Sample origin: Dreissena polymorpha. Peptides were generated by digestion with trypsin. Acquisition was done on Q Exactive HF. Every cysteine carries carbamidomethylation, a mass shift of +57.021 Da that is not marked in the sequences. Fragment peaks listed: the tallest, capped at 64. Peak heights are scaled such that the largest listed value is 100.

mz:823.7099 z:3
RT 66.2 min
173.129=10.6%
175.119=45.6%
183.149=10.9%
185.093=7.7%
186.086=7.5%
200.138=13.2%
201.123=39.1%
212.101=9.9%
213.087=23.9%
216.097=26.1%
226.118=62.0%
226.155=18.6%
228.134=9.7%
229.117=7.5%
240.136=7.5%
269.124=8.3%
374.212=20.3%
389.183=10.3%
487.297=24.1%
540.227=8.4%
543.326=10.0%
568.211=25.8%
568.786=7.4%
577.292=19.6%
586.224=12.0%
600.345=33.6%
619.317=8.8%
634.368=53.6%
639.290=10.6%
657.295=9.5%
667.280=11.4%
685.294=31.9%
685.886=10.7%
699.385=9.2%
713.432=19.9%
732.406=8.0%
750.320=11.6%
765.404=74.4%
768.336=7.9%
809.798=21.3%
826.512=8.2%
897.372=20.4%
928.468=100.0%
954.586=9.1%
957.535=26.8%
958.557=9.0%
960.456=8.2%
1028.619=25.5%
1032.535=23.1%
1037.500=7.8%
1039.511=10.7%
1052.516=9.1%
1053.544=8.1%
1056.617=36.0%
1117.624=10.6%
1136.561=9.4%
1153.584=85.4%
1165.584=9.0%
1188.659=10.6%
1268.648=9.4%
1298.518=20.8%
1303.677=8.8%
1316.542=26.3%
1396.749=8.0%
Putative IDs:
* EFGDHVTEGQTDPQYMFLAQR [probable]
PTMs: none
Elemental formula: C108H157N29O36S
Precursor error: +0.5 ppm
Backbone bonds with an ion: 9 of 20
Protein: Uncharacterized protein (DPMN_099614, A0A9D4LE84)
Location: 3-23
Species: Dreissena polymorpha
Observed mass: 2468.108 Da
Ion assignments:
928.468  y7
1153.584  y9
765.404  y6
226.118  int. PQ
634.368  y5
175.119  y1
201.123  int. VT
685.294  b6
1316.542  b12
568.211  b5-H2O
487.297  y4
213.087  int. DP
1298.518  b12-H2O
897.372  b8-H2O
374.212  y3
577.292  y9^2+
586.224  b5
667.280  b6-H2O
1039.511  y8-NH3
173.129  int. VT-CO
389.183  int. PQY
657.295  a6
1136.561  y9-NH3
768.336  b7-H2O
185.093  int. DP-CO
186.086  int. GQ
568.786  y9-NH3^2+